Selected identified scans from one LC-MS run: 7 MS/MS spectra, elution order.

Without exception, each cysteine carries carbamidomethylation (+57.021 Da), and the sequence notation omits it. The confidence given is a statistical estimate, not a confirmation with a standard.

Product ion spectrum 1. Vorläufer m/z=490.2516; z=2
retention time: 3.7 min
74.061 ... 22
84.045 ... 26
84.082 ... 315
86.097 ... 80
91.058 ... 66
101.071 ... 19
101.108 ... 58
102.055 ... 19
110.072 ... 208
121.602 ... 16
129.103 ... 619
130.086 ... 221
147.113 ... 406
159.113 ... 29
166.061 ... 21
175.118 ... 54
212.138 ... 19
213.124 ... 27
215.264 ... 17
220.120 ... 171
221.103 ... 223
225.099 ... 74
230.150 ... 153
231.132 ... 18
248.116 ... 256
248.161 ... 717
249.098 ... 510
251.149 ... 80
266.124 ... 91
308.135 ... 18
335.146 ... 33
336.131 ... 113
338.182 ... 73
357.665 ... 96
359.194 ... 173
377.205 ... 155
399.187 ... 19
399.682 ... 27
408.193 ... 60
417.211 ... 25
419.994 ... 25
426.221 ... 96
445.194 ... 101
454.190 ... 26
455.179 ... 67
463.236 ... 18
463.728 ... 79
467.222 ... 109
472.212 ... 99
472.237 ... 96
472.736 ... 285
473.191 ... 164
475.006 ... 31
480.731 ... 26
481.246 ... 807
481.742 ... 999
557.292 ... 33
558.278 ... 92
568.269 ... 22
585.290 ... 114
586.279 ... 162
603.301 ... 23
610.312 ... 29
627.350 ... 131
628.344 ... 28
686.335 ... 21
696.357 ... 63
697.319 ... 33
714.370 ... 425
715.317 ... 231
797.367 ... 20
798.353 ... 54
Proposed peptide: QHSHIETK
Match confidence: firm
Peaks accounted for: 74.061 -> immonium T, 84.045 -> immonium E-H2O, 84.082 -> immonium K-NH3, 86.097 -> immonium L/I, 101.071 -> a(1), 101.108 -> immonium K, 102.055 -> immonium E, 110.072 -> immonium H, 129.103 -> y(1)-H2O, 130.086 -> y(1)-NH3, 147.113 -> y(1), 225.099 -> internal-HS, 230.150 -> y(2)-H2O, 231.132 -> y(2)-NH3, 248.116 -> b(2)-H2O, 248.161 -> y(2), 249.098 -> b(2)-NH3, 251.149 -> internal-HI, 266.124 -> b(2), 335.146 -> b(3)-H2O, 336.131 -> b(3)-NH3, 338.182 -> internal-SHI, 357.665 -> b(6)-H2O++, 359.194 -> y(3)-H2O, 377.205 -> y(3), 408.193 -> b(7)-H2O++, 417.211 -> y(7)-H2O++, 426.221 -> y(7)++, 467.222 -> internal-SHIE, 472.212 -> b(4)-H2O, 473.191 -> b(4)-NH3, 481.246 -> precursor-H2O++, 481.742 -> precursor-NH3++, 585.290 -> b(5)-H2O, 586.279 -> b(5)-NH3, 603.301 -> b(5), 610.312 -> y(5)-NH3, 627.350 -> y(5), 696.357 -> y(6)-H2O, 714.370 -> y(6), 715.317 -> b(6)-NH3

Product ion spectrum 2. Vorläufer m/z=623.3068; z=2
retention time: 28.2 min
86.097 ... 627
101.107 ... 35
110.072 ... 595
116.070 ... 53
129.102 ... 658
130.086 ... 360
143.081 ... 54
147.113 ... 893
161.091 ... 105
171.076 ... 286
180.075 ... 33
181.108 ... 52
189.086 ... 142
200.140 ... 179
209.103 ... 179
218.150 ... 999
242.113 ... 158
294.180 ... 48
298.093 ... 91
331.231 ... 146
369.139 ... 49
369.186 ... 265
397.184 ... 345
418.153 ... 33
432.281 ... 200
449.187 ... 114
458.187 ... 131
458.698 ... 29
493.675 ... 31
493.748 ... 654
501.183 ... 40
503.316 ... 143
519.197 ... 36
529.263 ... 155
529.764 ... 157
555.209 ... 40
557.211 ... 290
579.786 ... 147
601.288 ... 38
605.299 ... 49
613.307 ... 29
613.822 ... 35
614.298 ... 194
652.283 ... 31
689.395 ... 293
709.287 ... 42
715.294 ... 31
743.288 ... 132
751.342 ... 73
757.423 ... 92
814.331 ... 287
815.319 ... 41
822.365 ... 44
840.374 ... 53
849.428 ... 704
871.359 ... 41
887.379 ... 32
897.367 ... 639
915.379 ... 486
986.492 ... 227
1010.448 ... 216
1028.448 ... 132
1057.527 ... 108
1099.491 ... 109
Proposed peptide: STAHCWATIAK
Match confidence: firm
Peaks accounted for: 86.097 -> immonium L/I, 101.107 -> immonium K, 110.072 -> immonium H, 129.102 -> y(1)-H2O, 130.086 -> y(1)-NH3, 147.113 -> y(1), 161.091 -> a(2), 171.076 -> b(2)-H2O, 181.108 -> internal-AH-CO, 189.086 -> b(2), 200.140 -> y(2)-H2O, 209.103 -> internal-AH, 218.150 -> y(2), 242.113 -> b(3)-H2O, 298.093 -> internal-HC, 331.231 -> y(3), 369.186 -> a(4), 397.184 -> b(4), 418.153 -> internal-CWA, 432.281 -> y(4), 449.187 -> b(8)-H2O++, 458.187 -> b(8)++, 493.748 -> y(8)++, 503.316 -> y(5), 519.197 -> internal-CWAT, 529.263 -> y(9)++, 529.764 -> y(9)++ M+1, 555.209 -> internal-AHCW, 557.211 -> b(5), 579.786 -> y(10)++, 614.298 -> precursor-H2O++, 689.395 -> y(6), 715.294 -> a(6), 743.288 -> b(6), 814.331 -> b(7), 849.428 -> y(7), 887.379 -> a(8), 897.367 -> b(8)-H2O, 915.379 -> b(8), 986.492 -> y(8), 1010.448 -> b(9)-H2O, 1028.448 -> b(9), 1057.527 -> y(9), 1099.491 -> b(10)

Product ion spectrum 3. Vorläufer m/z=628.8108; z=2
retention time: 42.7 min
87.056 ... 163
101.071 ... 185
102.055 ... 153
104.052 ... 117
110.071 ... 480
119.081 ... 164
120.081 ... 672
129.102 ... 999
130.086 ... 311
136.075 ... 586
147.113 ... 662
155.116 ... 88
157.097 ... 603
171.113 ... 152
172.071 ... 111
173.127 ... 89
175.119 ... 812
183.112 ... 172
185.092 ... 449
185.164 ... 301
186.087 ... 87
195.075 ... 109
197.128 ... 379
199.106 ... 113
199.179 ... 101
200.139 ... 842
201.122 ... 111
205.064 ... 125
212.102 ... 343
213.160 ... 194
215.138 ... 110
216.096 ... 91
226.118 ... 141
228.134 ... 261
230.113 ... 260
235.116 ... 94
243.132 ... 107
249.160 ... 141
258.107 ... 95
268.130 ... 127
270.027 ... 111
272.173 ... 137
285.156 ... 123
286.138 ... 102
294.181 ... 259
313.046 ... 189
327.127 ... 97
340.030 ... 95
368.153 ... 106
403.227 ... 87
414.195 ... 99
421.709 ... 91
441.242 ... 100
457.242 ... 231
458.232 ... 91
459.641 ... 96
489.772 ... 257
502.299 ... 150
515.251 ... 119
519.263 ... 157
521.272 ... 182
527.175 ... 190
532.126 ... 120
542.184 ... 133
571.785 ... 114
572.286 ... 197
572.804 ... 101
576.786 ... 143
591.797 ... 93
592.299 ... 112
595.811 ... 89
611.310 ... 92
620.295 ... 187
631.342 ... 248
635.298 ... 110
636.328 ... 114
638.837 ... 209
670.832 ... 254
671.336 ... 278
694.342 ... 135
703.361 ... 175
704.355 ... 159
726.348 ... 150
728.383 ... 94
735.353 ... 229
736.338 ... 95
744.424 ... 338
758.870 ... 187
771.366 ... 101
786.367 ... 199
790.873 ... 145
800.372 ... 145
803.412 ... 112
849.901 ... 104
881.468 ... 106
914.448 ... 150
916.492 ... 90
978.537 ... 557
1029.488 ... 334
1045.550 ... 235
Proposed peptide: NLDKDVDYFK
Match confidence: firm
Peaks accounted for: 87.056 -> a(1), 120.081 -> immonium F, 129.102 -> y(1)-H2O, 130.086 -> y(1)-NH3, 136.075 -> immonium Y, 147.113 -> y(1), 200.139 -> a(2), 228.134 -> b(2), 294.181 -> y(2), 457.242 -> y(3), 515.251 -> y(8)++, 571.785 -> y(9)++, 620.295 -> precursor-NH3++, 671.336 -> y(5), 786.367 -> y(6), 800.372 -> b(7), 914.448 -> y(7), 1029.488 -> y(8)
Probable co-eluting peptide: SPTQESAGM(+15.99)PHLEVLDR (3+), giving 175.119 -> y(1), 185.092 -> b(2), 286.138 -> b(3), 403.227 -> y(3), 414.195 -> b(4), 502.299 -> y(4), 631.342 -> y(5), 744.424 -> y(6), 978.537 -> y(8)

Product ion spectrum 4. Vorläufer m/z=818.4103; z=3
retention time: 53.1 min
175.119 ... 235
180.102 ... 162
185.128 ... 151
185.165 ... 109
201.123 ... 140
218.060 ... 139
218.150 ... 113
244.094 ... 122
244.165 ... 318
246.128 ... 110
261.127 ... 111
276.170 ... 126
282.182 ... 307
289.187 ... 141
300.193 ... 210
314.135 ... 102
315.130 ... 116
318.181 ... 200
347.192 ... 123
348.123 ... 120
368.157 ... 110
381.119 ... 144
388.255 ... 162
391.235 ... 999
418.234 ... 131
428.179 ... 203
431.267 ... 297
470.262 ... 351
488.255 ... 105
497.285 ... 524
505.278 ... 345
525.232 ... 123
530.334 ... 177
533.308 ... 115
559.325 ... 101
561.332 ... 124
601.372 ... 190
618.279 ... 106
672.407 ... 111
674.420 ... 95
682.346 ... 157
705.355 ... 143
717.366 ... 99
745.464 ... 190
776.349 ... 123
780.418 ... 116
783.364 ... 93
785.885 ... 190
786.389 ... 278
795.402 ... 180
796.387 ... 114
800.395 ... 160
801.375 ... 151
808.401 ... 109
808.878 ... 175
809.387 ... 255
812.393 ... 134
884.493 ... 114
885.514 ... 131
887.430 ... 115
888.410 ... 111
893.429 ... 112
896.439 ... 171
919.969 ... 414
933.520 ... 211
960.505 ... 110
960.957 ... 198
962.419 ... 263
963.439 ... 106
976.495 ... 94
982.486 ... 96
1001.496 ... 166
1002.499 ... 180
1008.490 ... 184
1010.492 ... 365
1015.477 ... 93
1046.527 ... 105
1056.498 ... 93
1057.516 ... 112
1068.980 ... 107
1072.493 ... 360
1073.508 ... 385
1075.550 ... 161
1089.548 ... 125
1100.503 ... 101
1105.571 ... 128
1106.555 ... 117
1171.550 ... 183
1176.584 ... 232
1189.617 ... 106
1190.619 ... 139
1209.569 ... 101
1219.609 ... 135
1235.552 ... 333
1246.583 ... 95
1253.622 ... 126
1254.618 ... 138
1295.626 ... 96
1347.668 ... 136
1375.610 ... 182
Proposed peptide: ASFKVESDNKGANGDGMAIVSSLR
Match confidence: firm
Peaks accounted for: 175.119 -> y(1), 533.308 -> b(5), 561.332 -> y(5), 674.420 -> y(6), 745.464 -> y(7), 795.402 -> y(16)++, 887.430 -> y(18)-H2O++, 896.439 -> y(18)++, 933.520 -> y(9), 960.957 -> y(19)++, 1001.496 -> y(20)-H2O++, 1010.492 -> y(20)++, 1105.571 -> y(11), 1106.555 -> b(10), 1219.609 -> y(12), 1347.668 -> y(14)

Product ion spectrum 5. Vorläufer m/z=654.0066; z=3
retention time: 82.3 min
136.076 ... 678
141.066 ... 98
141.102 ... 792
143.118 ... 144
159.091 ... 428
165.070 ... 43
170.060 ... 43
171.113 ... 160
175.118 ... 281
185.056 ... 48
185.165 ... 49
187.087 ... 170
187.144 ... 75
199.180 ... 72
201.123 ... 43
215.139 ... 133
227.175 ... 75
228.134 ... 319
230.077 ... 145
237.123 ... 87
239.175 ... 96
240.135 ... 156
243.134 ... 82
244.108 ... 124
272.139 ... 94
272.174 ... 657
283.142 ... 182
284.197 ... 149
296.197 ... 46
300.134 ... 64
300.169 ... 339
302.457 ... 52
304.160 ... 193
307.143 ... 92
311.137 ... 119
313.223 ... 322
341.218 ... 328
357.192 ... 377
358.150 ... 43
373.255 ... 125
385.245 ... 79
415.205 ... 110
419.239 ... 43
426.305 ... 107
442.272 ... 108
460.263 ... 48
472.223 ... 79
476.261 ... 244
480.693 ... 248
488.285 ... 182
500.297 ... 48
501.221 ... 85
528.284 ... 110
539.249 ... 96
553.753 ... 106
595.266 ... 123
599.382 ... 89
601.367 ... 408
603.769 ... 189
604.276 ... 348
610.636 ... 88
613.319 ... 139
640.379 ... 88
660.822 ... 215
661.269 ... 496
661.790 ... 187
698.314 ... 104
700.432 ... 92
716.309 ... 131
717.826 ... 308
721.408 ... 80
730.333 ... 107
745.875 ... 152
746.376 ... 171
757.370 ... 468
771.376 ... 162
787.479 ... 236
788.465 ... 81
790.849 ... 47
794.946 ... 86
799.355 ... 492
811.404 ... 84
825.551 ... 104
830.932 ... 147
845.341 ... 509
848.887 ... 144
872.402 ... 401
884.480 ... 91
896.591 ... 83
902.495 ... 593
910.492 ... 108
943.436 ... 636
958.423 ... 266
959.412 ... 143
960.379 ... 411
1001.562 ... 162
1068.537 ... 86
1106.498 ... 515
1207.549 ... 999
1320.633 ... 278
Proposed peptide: IWGLGLITYADGSHGFPR
Match confidence: firm
Peaks accounted for: 136.076 -> immonium Y, 159.091 -> immonium W, 175.118 -> y(1), 228.134 -> internal-GLG, 272.174 -> y(2), 284.197 -> internal-LGL, 300.169 -> b(2), 341.218 -> internal-GLGL, 357.192 -> b(3), 385.245 -> internal-GLIT, 419.239 -> y(3), 472.223 -> y(9)++, 476.261 -> y(4), 553.753 -> y(10)++, 595.266 -> y(11)-H2O++, 604.276 -> y(11)++, 613.319 -> y(5), 640.379 -> b(6), 660.822 -> y(12)++, 745.875 -> y(14)++, 746.376 -> y(14)++ M+1, 757.370 -> y(7), 830.932 -> y(16)++, 872.402 -> y(8), 943.436 -> y(9), 1106.498 -> y(10), 1207.549 -> y(11), 1320.633 -> y(12)
Probable co-eluting peptide: GHYTEGAELVDSVLDVVR (3+), giving 358.150 -> b(3), 373.255 -> y(3), 488.285 -> y(4), 601.367 -> y(5), 700.432 -> y(6), 845.341 -> b(8), 902.495 -> y(8), 958.423 -> b(9), 1001.562 -> y(9)

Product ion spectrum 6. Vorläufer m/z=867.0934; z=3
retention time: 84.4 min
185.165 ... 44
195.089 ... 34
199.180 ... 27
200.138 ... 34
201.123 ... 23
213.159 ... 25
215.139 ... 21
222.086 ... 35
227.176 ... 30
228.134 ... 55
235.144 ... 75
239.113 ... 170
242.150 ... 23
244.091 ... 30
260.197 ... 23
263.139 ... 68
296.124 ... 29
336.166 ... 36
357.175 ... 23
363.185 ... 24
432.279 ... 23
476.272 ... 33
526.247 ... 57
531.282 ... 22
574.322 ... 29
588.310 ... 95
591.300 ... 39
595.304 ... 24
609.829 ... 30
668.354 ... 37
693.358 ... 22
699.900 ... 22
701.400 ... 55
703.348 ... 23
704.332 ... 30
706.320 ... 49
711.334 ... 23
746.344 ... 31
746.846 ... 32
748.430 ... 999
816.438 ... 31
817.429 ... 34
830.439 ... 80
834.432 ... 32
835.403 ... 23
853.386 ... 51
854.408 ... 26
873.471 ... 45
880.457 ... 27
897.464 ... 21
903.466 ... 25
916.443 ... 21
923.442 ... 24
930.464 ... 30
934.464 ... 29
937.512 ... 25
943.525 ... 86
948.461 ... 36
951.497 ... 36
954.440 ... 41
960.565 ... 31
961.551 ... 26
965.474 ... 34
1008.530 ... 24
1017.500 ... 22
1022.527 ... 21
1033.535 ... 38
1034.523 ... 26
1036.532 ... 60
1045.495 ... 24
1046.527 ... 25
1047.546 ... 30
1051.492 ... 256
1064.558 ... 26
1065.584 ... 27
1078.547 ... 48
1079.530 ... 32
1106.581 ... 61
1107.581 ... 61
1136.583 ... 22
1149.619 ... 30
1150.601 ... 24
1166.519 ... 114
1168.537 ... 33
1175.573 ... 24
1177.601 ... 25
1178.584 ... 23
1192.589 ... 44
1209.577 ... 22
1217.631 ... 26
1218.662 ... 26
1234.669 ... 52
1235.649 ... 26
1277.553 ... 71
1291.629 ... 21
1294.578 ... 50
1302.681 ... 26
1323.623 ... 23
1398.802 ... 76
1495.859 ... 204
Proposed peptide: VYLSGNSLMLNIQDPTFDDLSEK
Match confidence: firm
Peaks accounted for: 235.144 -> a(2), 263.139 -> b(2), 357.175 -> internal-IQD, 363.185 -> y(3), 476.272 -> y(4), 526.247 -> y(9)++, 591.300 -> y(5), 703.348 -> b(7)-H2O, 704.332 -> y(12)++, 706.320 -> y(6), 816.438 -> b(8)-H2O, 834.432 -> b(8), 853.386 -> y(7), 948.461 -> b(9)-NH3, 954.440 -> y(8), 965.474 -> b(9), 1051.492 -> y(9), 1078.547 -> b(10), 1166.519 -> y(10), 1175.573 -> b(11)-NH3, 1192.589 -> b(11), 1277.553 -> y(11)-NH3, 1294.578 -> y(11)

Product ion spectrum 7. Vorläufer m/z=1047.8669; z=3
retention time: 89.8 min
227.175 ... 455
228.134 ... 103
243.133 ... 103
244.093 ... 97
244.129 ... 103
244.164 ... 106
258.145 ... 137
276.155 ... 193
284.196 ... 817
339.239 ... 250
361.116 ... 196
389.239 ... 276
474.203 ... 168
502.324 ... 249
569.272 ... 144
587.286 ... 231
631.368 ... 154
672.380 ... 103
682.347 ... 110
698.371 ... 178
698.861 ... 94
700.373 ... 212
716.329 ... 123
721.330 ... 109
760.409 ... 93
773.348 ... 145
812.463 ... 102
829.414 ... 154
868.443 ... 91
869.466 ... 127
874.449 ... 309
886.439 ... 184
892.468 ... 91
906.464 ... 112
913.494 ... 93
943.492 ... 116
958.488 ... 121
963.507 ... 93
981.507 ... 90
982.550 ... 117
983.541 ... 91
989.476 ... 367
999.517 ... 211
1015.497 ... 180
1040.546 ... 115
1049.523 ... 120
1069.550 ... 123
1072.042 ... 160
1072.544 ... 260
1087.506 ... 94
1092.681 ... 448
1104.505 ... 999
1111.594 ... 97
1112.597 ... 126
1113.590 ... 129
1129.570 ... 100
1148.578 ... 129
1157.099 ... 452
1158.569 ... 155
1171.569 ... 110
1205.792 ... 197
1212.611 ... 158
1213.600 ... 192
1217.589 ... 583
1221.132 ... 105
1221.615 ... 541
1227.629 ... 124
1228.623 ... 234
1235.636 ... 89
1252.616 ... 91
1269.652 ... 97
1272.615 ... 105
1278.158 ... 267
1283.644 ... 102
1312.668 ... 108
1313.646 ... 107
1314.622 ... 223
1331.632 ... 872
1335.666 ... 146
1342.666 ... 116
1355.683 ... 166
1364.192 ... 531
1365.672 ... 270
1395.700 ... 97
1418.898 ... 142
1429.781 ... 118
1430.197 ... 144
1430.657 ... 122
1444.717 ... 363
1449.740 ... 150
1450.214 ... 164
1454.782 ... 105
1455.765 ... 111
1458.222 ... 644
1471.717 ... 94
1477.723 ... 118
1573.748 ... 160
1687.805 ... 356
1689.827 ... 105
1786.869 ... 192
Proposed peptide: LLGMGDIEGLIDKVNELNLDDNEELLEK
Match confidence: firm
Peaks accounted for: 227.175 -> b(2), 228.134 -> internal-LN, 243.133 -> internal-IE, 244.093 -> internal-NE, 244.129 -> internal-DK, 258.145 -> y(2)-H2O, 276.155 -> y(2), 284.196 -> b(3), 361.116 -> internal-GMGD, 389.239 -> y(3), 502.324 -> y(4), 569.272 -> b(6)-H2O, 587.286 -> b(6), 631.368 -> y(5), 700.373 -> b(7), 760.409 -> y(6), 829.414 -> b(8), 874.449 -> y(7), 886.439 -> b(9), 981.507 -> b(10)-H2O, 989.476 -> y(8), 999.517 -> b(10), 1015.497 -> y(17)++, 1072.042 -> y(18)++, 1072.544 -> y(18)++ M+1, 1104.505 -> y(9), 1112.597 -> b(11), 1148.578 -> y(20)-NH3++, 1157.099 -> y(20)++, 1212.611 -> y(21)-H2O++, 1217.589 -> y(10), 1221.615 -> y(21)++, 1227.629 -> b(12), 1269.652 -> y(22)-NH3++, 1278.158 -> y(22)++, 1331.632 -> y(11), 1335.666 -> y(23)++, 1364.192 -> y(24)++, 1444.717 -> y(12), 1454.782 -> b(14), 1458.222 -> y(26)++, 1573.748 -> y(13), 1687.805 -> y(14), 1786.869 -> y(15)

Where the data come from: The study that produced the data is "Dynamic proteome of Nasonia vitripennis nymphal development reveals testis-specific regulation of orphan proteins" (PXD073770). Source species: Nasonia vitripennis. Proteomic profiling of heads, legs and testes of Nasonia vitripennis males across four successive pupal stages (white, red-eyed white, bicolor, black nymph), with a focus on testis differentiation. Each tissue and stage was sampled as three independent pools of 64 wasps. Digestion was done with trypsin. Mass spectrometer used: Q Exactive HF.